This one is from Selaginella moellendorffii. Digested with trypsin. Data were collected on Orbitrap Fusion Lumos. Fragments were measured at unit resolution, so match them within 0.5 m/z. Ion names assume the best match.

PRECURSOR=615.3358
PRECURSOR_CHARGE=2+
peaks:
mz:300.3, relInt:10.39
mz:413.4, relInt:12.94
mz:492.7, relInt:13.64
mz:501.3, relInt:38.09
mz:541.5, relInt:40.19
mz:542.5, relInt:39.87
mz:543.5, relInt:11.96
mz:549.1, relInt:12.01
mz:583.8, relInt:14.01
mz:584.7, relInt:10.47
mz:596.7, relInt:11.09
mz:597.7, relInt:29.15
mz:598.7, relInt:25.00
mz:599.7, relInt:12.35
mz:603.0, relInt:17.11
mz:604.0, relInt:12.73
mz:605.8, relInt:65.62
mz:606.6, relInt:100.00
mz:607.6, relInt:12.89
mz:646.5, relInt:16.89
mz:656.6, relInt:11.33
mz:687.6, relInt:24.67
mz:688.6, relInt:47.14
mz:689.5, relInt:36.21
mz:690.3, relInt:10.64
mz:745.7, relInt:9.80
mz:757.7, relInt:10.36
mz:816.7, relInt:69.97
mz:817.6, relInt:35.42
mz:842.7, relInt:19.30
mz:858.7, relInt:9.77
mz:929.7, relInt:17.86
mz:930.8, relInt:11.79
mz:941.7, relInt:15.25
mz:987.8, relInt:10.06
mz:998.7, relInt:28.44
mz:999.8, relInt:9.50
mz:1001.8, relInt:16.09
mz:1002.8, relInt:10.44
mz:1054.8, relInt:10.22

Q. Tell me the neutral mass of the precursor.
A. Applying (m/z − 1.00728) × 2 yields 1228.657 Da.

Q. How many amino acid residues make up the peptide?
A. Peptide length = 11 residues.

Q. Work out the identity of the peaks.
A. y9(2+) at 501.3; y5 at 541.5; parent-H2O(2+) at 606.6; y6 at 688.6; y7 at 816.7; y7 13C at 817.6; b9 at 998.7; b9 13C at 999.8; y9 at 1001.8; y9 13C at 1002.8

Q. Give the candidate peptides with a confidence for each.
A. DIGQQFPIVGR 99%

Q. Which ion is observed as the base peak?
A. The ion at m/z 606.6 is parent-H2O(2+), corresponding to the whole peptide after loss of water.